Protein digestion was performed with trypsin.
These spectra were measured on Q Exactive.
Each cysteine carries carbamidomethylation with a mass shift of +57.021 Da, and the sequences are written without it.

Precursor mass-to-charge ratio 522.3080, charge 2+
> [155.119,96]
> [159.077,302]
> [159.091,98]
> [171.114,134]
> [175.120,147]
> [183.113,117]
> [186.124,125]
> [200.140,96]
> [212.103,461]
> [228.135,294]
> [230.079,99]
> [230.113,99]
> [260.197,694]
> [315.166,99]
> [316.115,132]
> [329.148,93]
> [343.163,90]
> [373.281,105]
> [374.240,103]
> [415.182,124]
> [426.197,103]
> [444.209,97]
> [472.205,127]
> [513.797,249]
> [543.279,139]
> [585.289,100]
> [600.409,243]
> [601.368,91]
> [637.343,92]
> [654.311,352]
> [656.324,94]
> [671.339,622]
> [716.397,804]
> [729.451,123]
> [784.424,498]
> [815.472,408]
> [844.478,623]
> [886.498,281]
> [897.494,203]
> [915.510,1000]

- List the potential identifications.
  KADEVQILK - 0.99

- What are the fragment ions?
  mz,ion
183.113,b2-NH3
200.140,b2
228.135,internal VQ
260.197,y2
315.166,b3
316.115,internal ADE
373.281,y3
415.182,internal ADEV
426.197,b4-H2O
444.209,b4
472.205,internal DEVQ
513.797,prec-NH3^2
543.279,b5
600.409,y5
654.311,b6-NH3
671.339,b6
729.451,y6
784.424,b7
844.478,y7
915.510,y8

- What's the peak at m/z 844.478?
  The peak at m/z 844.478 belongs to y7, i.e. the last 7 residues (DEVQILK), charge 1+.

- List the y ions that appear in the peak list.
  y2, y3, y5, y6, y7 and y8.